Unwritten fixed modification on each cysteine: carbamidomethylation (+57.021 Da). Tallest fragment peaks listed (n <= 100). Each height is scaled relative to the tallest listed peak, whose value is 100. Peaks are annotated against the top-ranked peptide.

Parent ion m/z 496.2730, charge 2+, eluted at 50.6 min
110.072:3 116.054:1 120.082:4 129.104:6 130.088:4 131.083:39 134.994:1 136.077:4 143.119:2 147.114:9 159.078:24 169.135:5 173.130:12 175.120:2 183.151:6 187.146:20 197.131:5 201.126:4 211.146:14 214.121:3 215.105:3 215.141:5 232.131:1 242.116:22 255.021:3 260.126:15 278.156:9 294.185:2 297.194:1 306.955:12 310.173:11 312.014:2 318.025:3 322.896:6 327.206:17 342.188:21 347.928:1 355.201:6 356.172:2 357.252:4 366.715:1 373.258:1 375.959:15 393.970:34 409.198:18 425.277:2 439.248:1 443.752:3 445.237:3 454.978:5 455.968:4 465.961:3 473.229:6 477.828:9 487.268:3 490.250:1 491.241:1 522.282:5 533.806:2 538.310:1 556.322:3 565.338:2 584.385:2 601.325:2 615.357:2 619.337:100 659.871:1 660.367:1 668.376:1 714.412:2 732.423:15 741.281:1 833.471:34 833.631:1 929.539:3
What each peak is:
| m/z | ion |
|---|---|
| 147.114 | y1 +K |
| 278.156 | y2 +M |
| 409.198 | y3 +M |
| 522.282 | y4 +L |
| 619.337 | y5 +P |
| 310.173 | y5^2+ |
| 732.423 | y6 +L |
| 366.715 | y6^2+ |
| 833.471 | y7 +T |
| 159.078 | b2 +SA |
| 260.126 | b3 +T |
| 129.104 | y1-18 |
| 130.088 | y1-17 |
| 443.752 | y8-18^2+ |
| 242.116 | b3-18 |
| 355.201 | b4-18 |
| 565.338 | b6-18 |
| 131.083 | a2 |
| 232.131 | a3 |
| 487.268 | parent-18^2+ |
| 183.151 | internal LP-28 |
| 187.146 | internal TL-28 |
| 197.131 | internal TL-18 |
| 211.146 | internal LP |
| 215.141 | internal TL |
| 342.188 | internal PLM |
| 425.277 | internal TLPL |
| 473.229 | internal PLMM |
ID: SATLPLMMK
Match confidence: near certain
Formula: C43H78N10O12S2 | Bonds covered: 7 of 8 | Source protein: Neutral amino acid transporter B(0) (SLC1A5, Q15758) | Protein positions: 354-362 | Species: Homo sapiens | Observed mass: 990.531 Da | Stretches of unproven order: S1-A2

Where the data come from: The sample comes from Homo sapiens. Fragmentation was done with HCD.